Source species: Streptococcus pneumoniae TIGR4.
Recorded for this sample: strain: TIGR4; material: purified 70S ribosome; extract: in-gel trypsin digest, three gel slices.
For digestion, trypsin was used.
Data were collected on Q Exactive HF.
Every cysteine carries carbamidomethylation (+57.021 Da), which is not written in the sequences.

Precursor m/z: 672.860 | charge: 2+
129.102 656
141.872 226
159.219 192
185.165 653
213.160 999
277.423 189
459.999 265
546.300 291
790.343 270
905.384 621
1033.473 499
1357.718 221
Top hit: VLVKDEDEKNR
Match probability: 90%
Mods: none
Elemental formula: C56H97N17O21
Bonds covered: 4 of 10
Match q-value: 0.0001
Protein match: Homoserine dehydrogenase (hom, A0A0H2UQH0)
Position in protein: 41-51
Organism: Streptococcus pneumoniae
Residues the ladder does not order: V1-L2, D5-D7, E8-R11
Assigned peaks: a2 185.17, b2 213.16, y4 546.30, y7 905.38, y8 1033.47